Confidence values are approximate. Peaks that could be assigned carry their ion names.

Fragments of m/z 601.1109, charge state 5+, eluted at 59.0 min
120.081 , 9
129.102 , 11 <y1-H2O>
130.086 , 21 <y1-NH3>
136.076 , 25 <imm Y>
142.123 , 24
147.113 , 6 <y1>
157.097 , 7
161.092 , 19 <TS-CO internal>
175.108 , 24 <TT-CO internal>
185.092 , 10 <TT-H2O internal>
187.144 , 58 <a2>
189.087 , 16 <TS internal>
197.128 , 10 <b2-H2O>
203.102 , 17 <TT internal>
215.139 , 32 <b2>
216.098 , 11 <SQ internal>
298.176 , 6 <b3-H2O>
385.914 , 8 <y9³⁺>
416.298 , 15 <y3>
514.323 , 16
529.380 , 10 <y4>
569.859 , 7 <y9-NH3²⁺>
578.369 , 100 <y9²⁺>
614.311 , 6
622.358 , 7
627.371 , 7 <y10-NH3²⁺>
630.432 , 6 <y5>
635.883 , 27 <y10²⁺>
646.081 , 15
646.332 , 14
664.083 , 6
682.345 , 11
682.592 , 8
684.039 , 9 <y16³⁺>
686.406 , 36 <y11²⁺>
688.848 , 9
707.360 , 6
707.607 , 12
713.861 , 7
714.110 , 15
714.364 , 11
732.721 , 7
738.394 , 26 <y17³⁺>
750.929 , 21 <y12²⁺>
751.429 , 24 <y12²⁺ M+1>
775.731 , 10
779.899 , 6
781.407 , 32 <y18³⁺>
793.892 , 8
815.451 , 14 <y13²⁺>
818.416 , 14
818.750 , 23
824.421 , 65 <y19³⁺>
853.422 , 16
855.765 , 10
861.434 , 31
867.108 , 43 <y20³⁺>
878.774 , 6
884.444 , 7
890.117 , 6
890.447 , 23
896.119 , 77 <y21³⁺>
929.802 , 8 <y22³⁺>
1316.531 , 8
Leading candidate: ITTSQEEYRTYEETDLRQQTIIRK 99%
Modifications: none
Formula: C128H209N37O46
Theoretical neutral mass: 3000.5152 Da
Mass error: +1.0 ppm
Explained intensity: 69%
Taxon: Trichoplusia ni

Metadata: The sample material stems from Trichoplusia ni. Sample conditions: strain: High Five cells; material: purified recombinant human UBR4/KCMF1/CALM1 complex with copurified insect proteins; extract: HisTrap affinity and size-exclusion purification. enzyme=trypsin. The measurements used Orbitrap Exploris 480 as the mass spectrometer and HCD for fragmentation.